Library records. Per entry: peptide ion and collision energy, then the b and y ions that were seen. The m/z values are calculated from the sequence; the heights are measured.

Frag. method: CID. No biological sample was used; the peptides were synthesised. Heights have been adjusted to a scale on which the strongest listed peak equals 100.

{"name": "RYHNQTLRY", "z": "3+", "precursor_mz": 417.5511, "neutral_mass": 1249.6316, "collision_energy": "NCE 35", "mass_to_charge": [182.081,226.137,229.119,286.140,320.172,338.182,340.690,350.170,397.711,400.694,451.266,457.231,466.241,535.286,552.314,571.274,680.373,794.416], "h": [10,7,17,49,10,10,5,100,32,51,46,90,15,10,100,15,27,7], "annotation": ["y1","y3 2+","b3 2+","b4 2+","b2","y2","y5 2+","b5 2+","y6 2+","b6 2+","y3","b3","y7 2+","b8 2+","y4","b4","y5","y6"]}

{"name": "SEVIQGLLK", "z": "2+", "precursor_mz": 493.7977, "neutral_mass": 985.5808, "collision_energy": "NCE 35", "mass_to_charge": [147.113,217.082,260.197,316.150,373.281,385.760,429.234,430.302,450.282,557.293,558.361,614.314,671.445,727.398,770.513,840.483], "h": [4,66,11,38,4,13,20,36,5,10,40,4,74,12,100,11], "annotation": ["y1","b2","y2","b3","y3","y7 2+","b4","y4","y8 2+","b5","y5","b6","y6","b7","y7","b8"]}

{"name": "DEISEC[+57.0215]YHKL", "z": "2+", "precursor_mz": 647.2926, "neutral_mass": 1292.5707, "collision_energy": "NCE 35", "mass_to_charge": [245.077,260.197,358.161,397.256,425.200,445.193,468.716,525.258,560.319,574.235,581.745,589.779,720.350,734.266,849.392,897.329,936.424,1034.388,1049.508,1162.483], "h": [41,14,12,12,2,7,18,73,10,3,16,35,22,3,21,3,100,26,17,3], "annotation": ["b2","y2","b3","y3","y6 2+","b4","y7 2+","y8 2+","y4","b5","b9 2+","y9 2+","y5","b6","y6","b7","y7","b8","y8","b9"]}

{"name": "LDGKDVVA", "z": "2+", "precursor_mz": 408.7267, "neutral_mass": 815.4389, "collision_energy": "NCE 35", "mass_to_charge": [189.123,229.118,286.140,288.192,314.669,352.185,364.203,403.219,529.262,531.314,588.335,628.330,703.362,727.398], "h": [10,46,1,2,5,2,100,4,2,3,85,27,42,77], "annotation": ["y2","b2","b3","y3","b6 2+","y7 2+","b7 2+","y4","b5","y5","y6","b6","y7","b7"]}

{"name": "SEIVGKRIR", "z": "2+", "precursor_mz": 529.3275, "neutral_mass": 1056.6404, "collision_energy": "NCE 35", "mass_to_charge": [175.119,217.082,286.703,288.203,315.214,330.166,364.748,385.730,421.290,429.234,442.272,444.304,485.811,486.256,572.399,614.351,629.421,728.489,770.452,841.573,883.536], "h": [10,14,1,6,8,13,13,3,100,5,4,8,13,10,7,5,16,9,8,2,14], "annotation": ["y1","b2","y4 2+","y2","y5 2+","b3","y6 2+","b7 2+","y7 2+","b4","b8 2+","y3","y8 2+","b5","y4","b6","y5","y6","b7","y7","b8"]}

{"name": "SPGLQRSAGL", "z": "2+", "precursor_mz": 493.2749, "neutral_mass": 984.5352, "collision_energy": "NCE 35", "mass_to_charge": [185.092,189.123,242.114,260.160,316.180,320.182,347.193,355.198,363.698,372.722,399.217,401.233,427.728,449.759,503.294,631.352,639.357,726.389,744.436,797.426,801.458,854.448,898.510], "h": [11,15,18,3,2,2,7,17,4,4,34,16,54,100,13,57,12,11,13,24,46,7,2], "annotation": ["b2","y2","b3","y3","y6 2+","b6 2+","y4","b4","b7 2+","y7 2+","b8 2+","y8 2+","b9 2+","y9 2+","y5","y6","b6","b7","y7","b8","y8","b9","y9"]}